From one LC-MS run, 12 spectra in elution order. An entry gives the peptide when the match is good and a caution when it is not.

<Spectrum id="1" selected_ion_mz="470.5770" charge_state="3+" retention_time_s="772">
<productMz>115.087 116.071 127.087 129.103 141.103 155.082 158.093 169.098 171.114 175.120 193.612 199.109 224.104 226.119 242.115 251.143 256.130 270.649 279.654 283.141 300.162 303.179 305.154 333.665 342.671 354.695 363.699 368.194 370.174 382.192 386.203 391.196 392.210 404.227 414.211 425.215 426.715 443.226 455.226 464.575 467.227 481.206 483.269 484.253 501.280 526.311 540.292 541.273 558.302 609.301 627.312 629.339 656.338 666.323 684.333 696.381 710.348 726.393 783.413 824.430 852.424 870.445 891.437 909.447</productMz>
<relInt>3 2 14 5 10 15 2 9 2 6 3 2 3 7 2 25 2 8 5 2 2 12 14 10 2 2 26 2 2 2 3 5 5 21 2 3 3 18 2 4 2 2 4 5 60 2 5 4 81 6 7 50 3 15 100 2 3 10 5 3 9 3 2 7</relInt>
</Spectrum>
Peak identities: y1 175.120, y3 303.179, y4 404.227, y5 501.280, y5++ 251.143, y6 558.302, y6++ 279.654, y7 629.339, y8 726.393, y8++ 363.699, y9 783.413, y9++ 392.210, y10 870.445, y11++ 484.253, b4 386.203, b5 443.226, b7 627.312, b8 684.333, b8++ 342.671, b9++ 391.196, b10 852.424, b10++ 426.715, b11 909.447, b11++ 455.226, y1-NH3 158.093, y4-H2O++ 193.612, y5-H2O 483.269, y6-H2O 540.292, y6-NH3 541.273, y6-H2O++ 270.649, y8-H2O++ 354.695, b2-NH3 169.098, b4-H2O 368.194, b5-H2O 425.215, b7-H2O 609.301, b7-H2O++ 305.154, b8-H2O 666.323, b8-H2O++ 333.665, b9-H2O++ 382.192, b11-H2O 891.437, a8 656.338, a10 824.430, precursor-H2O+++ 464.575, internal GP-CO 127.087, internal GP 155.082, internal PT-CO 171.114, internal PT 199.109, internal GPS-H2O 224.104, internal AGP 226.119, internal GPS 242.115, internal GPT 256.130, internal GPAG 283.141, internal PSGPAG 467.227
Putative peptide: KGEAGPSGPAGPTGAR
Conf.: very high
Also possible: none found
PTMs: none

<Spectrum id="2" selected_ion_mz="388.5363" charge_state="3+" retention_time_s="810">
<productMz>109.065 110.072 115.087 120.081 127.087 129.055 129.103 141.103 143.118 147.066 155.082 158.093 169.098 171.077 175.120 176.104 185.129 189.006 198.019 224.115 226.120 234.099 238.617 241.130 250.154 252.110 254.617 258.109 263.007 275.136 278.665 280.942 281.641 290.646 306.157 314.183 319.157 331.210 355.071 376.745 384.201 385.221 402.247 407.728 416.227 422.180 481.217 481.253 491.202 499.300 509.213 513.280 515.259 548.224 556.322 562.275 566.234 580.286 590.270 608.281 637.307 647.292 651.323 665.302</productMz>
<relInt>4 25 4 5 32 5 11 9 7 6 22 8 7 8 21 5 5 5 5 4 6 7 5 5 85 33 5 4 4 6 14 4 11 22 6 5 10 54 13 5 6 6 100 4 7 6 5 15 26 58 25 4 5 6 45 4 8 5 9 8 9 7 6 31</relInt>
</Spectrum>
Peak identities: y1 175.120, y3 331.210, y4 402.247, y5 499.300, y5++ 250.154, y6 556.322, y6++ 278.665, y7++ 314.183, b7 608.281, b8 665.302, y1-NH3 158.093, y4-NH3 385.221, b7-H2O 590.270, b8-H2O 647.292, a7 580.286, a8 637.307, internal PG-CO 127.087, internal PA-CO 141.103, internal PG 155.082, internal PA 169.098, internal AGP 226.120, immonium H 110.072
Putative peptide: TGHPGSAGPAGVR
Conf.: moderate
Also possible: none found

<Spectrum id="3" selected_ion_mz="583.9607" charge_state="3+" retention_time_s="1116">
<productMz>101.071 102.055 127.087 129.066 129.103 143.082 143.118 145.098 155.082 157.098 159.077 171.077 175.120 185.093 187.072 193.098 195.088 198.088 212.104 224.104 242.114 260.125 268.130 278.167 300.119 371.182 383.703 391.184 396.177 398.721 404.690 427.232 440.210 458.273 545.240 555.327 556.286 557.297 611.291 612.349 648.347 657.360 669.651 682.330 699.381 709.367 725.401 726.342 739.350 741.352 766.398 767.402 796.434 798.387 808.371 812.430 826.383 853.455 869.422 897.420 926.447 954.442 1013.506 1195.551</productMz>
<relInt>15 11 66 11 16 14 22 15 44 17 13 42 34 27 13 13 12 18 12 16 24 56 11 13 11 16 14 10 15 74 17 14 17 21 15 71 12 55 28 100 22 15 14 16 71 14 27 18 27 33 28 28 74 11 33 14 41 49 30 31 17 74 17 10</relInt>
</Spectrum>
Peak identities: y1 175.120, y4 458.273, y5 555.327, y5++ 278.167, y6 612.349, y7 699.381, y8 796.434, y8++ 398.721, y9 853.455, y9++ 427.232, b6 611.291, b7 682.330, b8 739.350, b9 826.383, b10 897.420, b11 954.442, b14 1195.551, b9-H2O 808.371, b9-H2O++ 404.690, b10-H2O++ 440.210, a9 798.387, a10 869.422, a11 926.447, internal AG-CO 101.071, internal GP-CO 127.087, internal AG 129.066, internal P[Oxidation]G-CO 143.082, internal GP 155.082, internal PS-CO 157.098, internal SA 159.077, internal P[Oxidation]G 171.077, internal PS 185.093, internal GE 187.072, internal PN 212.104, internal GPS-H2O 224.104, internal GPS 242.114, internal GPP[Oxidation] 268.130, immonium E 102.055
Putative peptide: RGPNGEAGSAGPSGPP[Oxidation]GLR
Conf.: moderate
Also possible: none found

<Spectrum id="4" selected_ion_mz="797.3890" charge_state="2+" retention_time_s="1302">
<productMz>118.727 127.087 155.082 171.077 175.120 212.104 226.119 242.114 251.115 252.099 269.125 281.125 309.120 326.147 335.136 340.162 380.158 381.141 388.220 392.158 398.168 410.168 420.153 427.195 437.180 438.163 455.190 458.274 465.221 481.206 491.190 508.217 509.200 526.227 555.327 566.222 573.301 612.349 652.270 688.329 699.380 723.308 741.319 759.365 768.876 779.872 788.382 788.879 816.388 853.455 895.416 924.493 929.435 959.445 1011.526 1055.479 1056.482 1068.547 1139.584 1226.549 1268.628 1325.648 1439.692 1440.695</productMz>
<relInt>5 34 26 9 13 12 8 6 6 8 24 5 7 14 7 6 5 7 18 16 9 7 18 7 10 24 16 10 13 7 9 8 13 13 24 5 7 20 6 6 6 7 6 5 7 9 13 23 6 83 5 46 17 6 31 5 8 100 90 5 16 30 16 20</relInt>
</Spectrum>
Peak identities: y1 175.120, y4 458.274, y5 555.327, y6 612.349, y7 699.380, y9 853.455, y10 924.493, y11 1011.526, y12 1068.547, y13 1139.584, y14 1268.628, y15 1325.648, y16 1439.692, y17++ 768.876, b2 155.082, b3 269.125, b4 326.147, b5 455.190, b6 526.227, b9 741.319, b3-H2O 251.115, b3-NH3 252.099, b4-NH3 309.120, b5-H2O 437.180, b5-NH3 438.163, b6-H2O 508.217, b6-NH3 509.200, b7-NH3 566.222, b8-H2O 652.270, b9-H2O 723.308, a2 127.087, a5 427.195, precursor-H2O++ 788.382, precursor-NH3++ 788.879, internal P[Oxidation]G 171.077, internal PN 212.104, internal AGP 226.119, internal GPS 242.114, internal PNGE 398.168, y16 13C 1440.695
Putative peptide: GPNGEAGSAGPSGPP[Oxidation]GLR
Conf.: moderate
Also possible: none found

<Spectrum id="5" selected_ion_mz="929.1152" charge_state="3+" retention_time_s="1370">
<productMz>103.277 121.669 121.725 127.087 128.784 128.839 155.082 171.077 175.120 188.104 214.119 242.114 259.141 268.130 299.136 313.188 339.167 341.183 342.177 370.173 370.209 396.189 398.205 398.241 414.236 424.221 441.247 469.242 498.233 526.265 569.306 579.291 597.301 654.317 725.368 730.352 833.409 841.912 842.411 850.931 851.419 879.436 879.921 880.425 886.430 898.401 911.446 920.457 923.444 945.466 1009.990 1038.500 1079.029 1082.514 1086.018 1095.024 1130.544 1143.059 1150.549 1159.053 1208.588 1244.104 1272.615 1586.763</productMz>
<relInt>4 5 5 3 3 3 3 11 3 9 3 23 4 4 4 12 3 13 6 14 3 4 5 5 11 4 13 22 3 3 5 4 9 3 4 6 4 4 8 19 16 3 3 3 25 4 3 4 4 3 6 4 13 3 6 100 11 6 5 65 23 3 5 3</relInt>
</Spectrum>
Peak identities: y1 175.120, y16++ 725.368, y23++ 1009.990, y24++ 1038.500, y25++ 1095.024, y26++ 1130.544, y27++ 1159.053, y28++ 1208.588, y29++ 1244.104, y30++ 1272.615, y31+++ 886.430, b3 242.114, b4 299.136, b5 370.173, b6 469.242, b7 526.265, b8 597.301, y25-H2O++ 1086.018, y27-NH3++ 1150.549, b8-H2O 579.291, a3 214.119, a5 342.177, a6 441.247, a8 569.306, precursor-NH3+++ 923.444, internal GP-CO 127.087, internal GP 155.082, internal P[Oxidation]G 171.077, internal P[Oxidation]GP 268.130, internal AP[Oxidation]GP 339.167, internal P[Oxidation]GAV 341.183, internal P[Oxidation]GPAG 396.189, internal P[Oxidation]GAVG 398.205
Putative peptide: GAP[Oxidation]GAVGAP[Oxidation]GPAGATGDRGEAGP[Oxidation]AGP[Oxidation]AGPAGPR
Conf.: very low
Also possible: GAP[Oxidation]GAVGAP[Oxidation]GPAGATGDRGEAGP[Oxidation]AGPAGP[Oxidation]AGPR (very low); GAP[Oxidation]GAVGAP[Oxidation]GPAGATGDRGEAGP[Oxidation]AGPAGPAGP[Oxidation]R (very low); GAP[Oxidation]GAVGAP[Oxidation]GPAGATGDRGEAGPAGPAGP[Oxidation]AGP[Oxidation]R (very low)
Too few site-determining ions to place the modification firmly.

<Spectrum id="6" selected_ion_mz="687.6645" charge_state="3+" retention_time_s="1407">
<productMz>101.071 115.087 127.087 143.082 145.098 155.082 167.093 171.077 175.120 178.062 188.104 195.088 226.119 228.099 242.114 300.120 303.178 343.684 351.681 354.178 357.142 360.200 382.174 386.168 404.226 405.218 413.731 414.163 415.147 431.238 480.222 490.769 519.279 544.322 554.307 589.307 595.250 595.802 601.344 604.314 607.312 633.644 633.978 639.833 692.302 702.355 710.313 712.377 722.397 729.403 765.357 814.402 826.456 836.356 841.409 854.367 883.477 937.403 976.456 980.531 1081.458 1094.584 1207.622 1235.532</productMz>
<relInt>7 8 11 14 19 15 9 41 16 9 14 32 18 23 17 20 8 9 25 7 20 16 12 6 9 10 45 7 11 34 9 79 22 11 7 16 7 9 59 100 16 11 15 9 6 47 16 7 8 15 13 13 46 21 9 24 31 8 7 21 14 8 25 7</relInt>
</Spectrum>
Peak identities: y1 175.120, y2 303.178, y3 360.200, y4 431.238, y6 589.307, b3 242.114, b9 710.313, b9-H2O 692.302, immonium Q 101.071
Putative peptide: GSPGADGPAGAPGTPGPQGTAGQR
Conf.: low
Also possible: none found

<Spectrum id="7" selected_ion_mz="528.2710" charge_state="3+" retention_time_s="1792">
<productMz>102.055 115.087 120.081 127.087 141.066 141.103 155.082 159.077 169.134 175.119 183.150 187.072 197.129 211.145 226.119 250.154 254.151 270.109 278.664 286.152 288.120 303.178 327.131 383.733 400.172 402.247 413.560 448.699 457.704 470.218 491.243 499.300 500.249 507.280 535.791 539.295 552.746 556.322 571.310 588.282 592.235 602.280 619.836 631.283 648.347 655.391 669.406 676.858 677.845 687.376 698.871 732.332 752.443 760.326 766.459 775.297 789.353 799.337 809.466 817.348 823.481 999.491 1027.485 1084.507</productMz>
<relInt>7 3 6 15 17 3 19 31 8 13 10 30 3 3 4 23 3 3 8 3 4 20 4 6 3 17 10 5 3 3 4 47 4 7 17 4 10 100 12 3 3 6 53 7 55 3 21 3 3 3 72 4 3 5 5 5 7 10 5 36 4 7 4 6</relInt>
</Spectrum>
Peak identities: -
Putative peptide: no reliable match

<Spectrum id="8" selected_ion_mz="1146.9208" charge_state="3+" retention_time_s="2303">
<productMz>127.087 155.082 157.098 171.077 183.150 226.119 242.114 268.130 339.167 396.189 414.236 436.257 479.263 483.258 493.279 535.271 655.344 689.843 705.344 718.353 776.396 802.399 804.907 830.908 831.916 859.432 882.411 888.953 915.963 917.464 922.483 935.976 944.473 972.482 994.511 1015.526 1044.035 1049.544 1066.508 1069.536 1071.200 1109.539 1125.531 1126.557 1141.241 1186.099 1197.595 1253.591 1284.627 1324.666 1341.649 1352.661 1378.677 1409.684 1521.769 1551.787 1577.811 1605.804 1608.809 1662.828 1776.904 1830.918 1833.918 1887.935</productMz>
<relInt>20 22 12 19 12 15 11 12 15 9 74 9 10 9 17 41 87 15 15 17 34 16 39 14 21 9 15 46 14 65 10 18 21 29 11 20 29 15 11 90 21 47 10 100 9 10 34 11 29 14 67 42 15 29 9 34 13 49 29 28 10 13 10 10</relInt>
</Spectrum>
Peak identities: -
Putative peptide: unidentified

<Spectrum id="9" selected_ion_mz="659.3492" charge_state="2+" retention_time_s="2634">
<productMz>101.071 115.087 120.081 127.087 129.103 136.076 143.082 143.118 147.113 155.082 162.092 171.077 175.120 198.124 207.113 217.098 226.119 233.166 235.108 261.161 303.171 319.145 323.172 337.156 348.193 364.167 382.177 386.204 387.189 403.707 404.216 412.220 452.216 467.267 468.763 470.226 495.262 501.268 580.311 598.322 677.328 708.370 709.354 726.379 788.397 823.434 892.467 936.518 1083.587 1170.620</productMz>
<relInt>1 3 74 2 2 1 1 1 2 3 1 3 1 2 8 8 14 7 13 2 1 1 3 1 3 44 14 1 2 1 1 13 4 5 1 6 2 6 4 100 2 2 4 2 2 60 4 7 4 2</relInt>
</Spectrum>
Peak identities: y1 147.113, y3 404.216, y4 501.268, y5 598.322, y6 726.379, y7 823.434, y7++ 412.220, y8 936.518, y8++ 468.763, y9 1083.587, y10 1170.620, b2 235.108, b3 382.177, b4 495.262, y1-H2O 129.103, y3-H2O 386.204, y3-NH3 387.189, y5-H2O 580.311, y6-H2O 708.370, y6-NH3 709.354, y7-NH3++ 403.707, b2-H2O 217.098, b3-H2O 364.167, a2 207.113, a4 467.267, internal PQ-CO 198.124, internal PQ 226.119, internal FL-CO 233.166, internal FL 261.161, internal PQP 323.172, internal SFL 348.193, internal PPQE 452.216, internal PQPPQE 677.328, immonium Q 101.071, immonium F 120.081
Putative peptide: FSFLPQPPQEK
Conf.: very high
Also possible: none found
PTMs: none

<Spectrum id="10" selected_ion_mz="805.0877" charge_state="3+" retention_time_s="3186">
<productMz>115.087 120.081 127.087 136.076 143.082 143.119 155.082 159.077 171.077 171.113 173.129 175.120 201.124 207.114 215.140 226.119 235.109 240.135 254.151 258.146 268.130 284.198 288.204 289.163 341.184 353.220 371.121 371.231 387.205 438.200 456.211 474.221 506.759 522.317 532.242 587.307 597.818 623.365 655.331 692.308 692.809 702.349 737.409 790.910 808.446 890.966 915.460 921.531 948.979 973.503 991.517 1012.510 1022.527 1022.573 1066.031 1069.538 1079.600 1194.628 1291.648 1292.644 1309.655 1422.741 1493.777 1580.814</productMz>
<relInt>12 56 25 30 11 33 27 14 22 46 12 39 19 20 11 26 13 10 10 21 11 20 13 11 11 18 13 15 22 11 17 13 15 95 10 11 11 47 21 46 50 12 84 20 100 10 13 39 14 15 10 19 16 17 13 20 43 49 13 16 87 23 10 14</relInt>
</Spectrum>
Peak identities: y1 175.120, y2 288.204, y4 522.317, y5 623.365, y6 737.409, y7 808.446, y8 921.531, y9 1022.573, y10 1079.600, y11 1194.628, y11++ 597.818, y12 1309.655, y12++ 655.331, y13 1422.741, y14 1493.777, y15 1580.814, y15++ 790.910, y17++ 890.966, b2 171.113, b3 284.198, b4 371.231, b10 991.517, y12-H2O 1291.648, b4-H2O 353.220, b7-H2O 702.349, b10-H2O 973.503, a2 143.119, internal SA 159.077, internal LS-CO 173.129, internal LS 201.124, internal SF-CO 207.114, internal TL 215.140, internal SF 235.109, internal GLS-H2O 240.135, internal GLS 258.146, immonium F 120.081, y12-H2O 13C 1292.644
Putative peptide: LGLSFN[Deamidated]SISAIDN[Deamidated]GTLANTPHLR
Conf.: high
Also possible: none found
PTMs: deamidation on N6 and deamidation on N13

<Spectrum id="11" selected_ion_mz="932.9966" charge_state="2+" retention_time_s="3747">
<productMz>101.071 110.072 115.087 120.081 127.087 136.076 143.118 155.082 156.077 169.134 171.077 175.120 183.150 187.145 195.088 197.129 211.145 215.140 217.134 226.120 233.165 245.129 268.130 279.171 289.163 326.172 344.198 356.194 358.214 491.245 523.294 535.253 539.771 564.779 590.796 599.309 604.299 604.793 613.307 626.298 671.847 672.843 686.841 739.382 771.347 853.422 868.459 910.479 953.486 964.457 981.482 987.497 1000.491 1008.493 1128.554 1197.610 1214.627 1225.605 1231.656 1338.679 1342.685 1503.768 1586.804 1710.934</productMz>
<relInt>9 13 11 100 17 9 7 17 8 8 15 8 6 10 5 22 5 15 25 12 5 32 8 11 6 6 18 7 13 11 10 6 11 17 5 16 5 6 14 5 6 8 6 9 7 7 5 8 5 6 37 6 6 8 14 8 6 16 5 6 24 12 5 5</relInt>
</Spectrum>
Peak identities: y2 279.171, y4 523.294, y12 1503.768, b2 215.140, b8 987.497, b10 1214.627, b11 1342.685, b11++ 671.847, b13 1586.804, b2-H2O 197.129, b3-H2O 344.198, b10-NH3++ 599.309, a2 187.145, internal PLD 326.172, internal LNQ 356.194, internal FPL 358.214, internal PLDYH 626.298, internal PLDYHL 739.382, immonium Q 101.071, immonium H 110.072, immonium F 120.081, immonium Y 136.076
Putative peptide: LTFPLDYHLNQPFIF
Conf.: moderate
Also possible: none found

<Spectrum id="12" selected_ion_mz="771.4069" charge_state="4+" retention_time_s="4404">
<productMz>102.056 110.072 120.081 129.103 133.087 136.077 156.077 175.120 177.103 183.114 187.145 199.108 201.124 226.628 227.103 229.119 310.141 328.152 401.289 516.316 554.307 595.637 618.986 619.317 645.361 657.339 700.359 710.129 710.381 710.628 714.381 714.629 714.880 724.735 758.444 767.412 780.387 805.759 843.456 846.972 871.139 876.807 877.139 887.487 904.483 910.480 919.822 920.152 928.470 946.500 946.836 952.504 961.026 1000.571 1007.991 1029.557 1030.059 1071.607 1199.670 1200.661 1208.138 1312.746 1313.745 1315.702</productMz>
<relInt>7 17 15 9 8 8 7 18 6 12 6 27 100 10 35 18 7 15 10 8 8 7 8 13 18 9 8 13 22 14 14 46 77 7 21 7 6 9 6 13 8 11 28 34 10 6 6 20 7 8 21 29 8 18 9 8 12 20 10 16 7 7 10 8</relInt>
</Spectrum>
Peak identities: y1 175.120, y3 401.289, y4 516.316, y5 645.361, y6 758.444, y7 887.487, y8 1000.571, y9 1071.607, y10 1199.670, y11 1312.746, y14++ 846.972, y15++ 904.483, y16++ 961.026, y17++ 1029.557, y19+++ 767.412, y22+++ 876.807, y23+++ 919.822, y24++++ 714.381, b2 229.119, a2 201.124, internal PET-H2O 310.141, internal PET 328.152, immonium E 102.056, immonium H 110.072, y24++++ 13C 714.629, y24++++ 13C2 714.880, y22+++ 13C 877.139, y23+++ 13C 920.152, y17++ 13C 1030.059, y11 13C 1313.745
Putative peptide: DLPETLNELHLDHN[Deamidated]KIQAIELEDLLR
Conf.: moderate
Also possible: DLPETLNELHLDHNKIQ[Deamidated]AIELEDLLR (very low)
Too few site-determining ions to place the modification firmly.

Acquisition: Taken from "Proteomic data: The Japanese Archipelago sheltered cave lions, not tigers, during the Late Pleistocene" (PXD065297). The proteins had been digested by trypsin. Fragmentation: HCD; instrument: Orbitrap Exploris 480.